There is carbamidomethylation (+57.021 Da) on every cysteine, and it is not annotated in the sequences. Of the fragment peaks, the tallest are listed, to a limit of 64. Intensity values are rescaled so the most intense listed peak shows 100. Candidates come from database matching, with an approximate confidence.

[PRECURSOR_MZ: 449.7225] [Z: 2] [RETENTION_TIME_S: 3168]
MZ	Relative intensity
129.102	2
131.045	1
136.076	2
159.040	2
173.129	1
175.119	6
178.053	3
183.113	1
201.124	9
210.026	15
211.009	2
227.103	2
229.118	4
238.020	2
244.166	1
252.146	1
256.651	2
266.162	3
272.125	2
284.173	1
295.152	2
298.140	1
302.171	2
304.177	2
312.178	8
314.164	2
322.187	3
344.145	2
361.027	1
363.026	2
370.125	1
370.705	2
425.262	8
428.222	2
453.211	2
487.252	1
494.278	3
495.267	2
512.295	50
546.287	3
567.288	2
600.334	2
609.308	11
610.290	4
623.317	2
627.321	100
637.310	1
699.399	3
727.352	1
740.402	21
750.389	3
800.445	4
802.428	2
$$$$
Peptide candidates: {"[Carbamyl]-DLDSLHR": "85%"}
PTMs: carbamylation on the N-terminus
Chemical formula: C36H59N13O14
Intensity explained: 76%
Bond coverage: 6 of 6
Protein's organism: Homo sapiens
Observed mass: 897.430 Da
Peaks accounted for:
* 131.045 = a1
* 159.040 = b1
* 173.129 = int. SL-CO
* 175.119 = y1
* 183.113 = int. SL-H2O
* 201.124 = int. SL
* 229.118 = int. LD
* 256.651 = y4++
* 272.125 = b2
* 295.152 = y2-NH3
* 312.178 = y2
* 314.164 = y5++
* 370.705 = y6++
* 425.262 = y3
* 453.211 = int. DSLH
* 495.267 = y4-NH3
* 512.295 = y4
* 609.308 = y5-H2O
* 610.290 = y5-NH3
* 627.321 = y5
* 740.402 = y6

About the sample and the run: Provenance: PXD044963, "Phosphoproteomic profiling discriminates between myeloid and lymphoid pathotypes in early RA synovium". Biological source: Homo sapiens. Sample details: material: synovial tissue biopsy; clinical group: rheumatoid arthritis, lymphoid pathotype; treatment: none (treatment-naive); extract: total proteome. Digestion was done with trypsin. Analysis was carried out on Q Exactive.